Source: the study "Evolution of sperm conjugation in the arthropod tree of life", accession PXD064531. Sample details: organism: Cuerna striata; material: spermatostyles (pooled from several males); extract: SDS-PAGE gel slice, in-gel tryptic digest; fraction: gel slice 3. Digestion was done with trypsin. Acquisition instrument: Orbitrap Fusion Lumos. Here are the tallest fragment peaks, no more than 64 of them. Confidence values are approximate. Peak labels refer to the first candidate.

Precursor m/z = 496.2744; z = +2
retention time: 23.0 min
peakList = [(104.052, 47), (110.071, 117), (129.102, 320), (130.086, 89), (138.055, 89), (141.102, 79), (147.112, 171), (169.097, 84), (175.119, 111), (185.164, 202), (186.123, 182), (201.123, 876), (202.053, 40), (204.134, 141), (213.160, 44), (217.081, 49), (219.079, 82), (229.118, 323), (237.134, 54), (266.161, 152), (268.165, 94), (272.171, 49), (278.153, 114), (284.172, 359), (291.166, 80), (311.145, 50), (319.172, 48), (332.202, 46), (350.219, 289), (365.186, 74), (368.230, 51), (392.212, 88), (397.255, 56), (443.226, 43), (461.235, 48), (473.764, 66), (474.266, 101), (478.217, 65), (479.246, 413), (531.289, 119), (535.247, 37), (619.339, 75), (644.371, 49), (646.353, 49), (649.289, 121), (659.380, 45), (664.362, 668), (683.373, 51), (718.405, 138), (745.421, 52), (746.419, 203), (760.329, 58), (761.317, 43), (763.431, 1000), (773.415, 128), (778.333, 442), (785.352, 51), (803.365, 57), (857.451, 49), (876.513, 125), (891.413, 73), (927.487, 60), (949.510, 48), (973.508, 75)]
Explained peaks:
* 763.431 = y7
* 201.123 = a2
* 664.362 = y6
* 479.246 = y5
* 229.118 = b2
* 129.102 = y1-H2O
* 185.164 = internal IV-CO
* 186.123 = y2-H2O
* 147.112 = y1
* 204.134 = y2
* 876.513 = y8
* 130.086 = y1-NH3
* 392.212 = y4
* 291.166 = y3
* 745.421 = y7-H2O
* 683.373 = b6-H2O
* 646.353 = y6-H2O
* 461.235 = y5-H2O
* 213.160 = internal IV
Ranked matches:
- DIVK[+57.0215]STSGK 0.90
Modified residues: carbamidomethylation on K4
Chemical formula: C41H74N12O16
Calculated monoisotopic mass: 990.5346 Da
Matched intensity: 54%
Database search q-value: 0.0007
Measured neutral mass: 990.534 Da